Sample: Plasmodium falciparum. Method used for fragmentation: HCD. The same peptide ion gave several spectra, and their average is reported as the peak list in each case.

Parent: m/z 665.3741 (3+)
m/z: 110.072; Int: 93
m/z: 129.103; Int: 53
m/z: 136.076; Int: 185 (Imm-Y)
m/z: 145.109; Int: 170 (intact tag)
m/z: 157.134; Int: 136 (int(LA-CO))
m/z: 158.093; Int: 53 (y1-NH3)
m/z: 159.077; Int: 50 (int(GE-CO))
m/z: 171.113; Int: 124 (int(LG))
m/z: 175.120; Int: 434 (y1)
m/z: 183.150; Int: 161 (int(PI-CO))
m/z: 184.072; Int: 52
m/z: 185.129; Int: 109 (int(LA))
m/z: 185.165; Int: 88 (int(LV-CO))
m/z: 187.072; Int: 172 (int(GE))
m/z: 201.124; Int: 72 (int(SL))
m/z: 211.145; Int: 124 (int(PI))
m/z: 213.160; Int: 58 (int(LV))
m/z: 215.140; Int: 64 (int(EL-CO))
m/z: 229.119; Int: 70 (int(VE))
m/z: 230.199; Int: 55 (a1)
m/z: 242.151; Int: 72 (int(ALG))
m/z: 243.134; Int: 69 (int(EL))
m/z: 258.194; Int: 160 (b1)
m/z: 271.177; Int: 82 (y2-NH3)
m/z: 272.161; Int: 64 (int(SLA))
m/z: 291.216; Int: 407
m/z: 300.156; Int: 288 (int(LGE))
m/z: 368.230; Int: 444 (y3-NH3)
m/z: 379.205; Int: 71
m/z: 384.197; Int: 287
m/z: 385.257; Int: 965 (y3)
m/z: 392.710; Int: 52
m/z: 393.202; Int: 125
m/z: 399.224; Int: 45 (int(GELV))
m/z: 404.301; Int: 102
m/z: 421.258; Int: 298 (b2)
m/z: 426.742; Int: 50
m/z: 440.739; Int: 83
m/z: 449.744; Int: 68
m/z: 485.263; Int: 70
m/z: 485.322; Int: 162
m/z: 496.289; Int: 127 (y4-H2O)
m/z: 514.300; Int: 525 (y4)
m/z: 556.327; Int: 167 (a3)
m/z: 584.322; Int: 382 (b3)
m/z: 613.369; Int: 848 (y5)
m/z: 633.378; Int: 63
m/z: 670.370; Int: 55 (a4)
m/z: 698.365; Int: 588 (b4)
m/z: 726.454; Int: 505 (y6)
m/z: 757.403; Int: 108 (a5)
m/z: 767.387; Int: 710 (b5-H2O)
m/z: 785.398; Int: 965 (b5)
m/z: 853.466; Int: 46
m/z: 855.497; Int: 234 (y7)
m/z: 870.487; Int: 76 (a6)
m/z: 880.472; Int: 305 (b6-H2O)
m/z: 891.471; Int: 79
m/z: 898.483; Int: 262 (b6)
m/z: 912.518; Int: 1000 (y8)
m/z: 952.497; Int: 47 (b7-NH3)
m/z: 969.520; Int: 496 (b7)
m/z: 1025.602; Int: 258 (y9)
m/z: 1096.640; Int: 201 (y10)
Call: [iTRAQ4plex]-LYYNSLALGELVEPIR (99%)
PTMs: an iTRAQ 4-plex tag on the N-terminus | Formula: C90[13C]3H148N21[15N]O26 | Cleavages seen: 14 of 15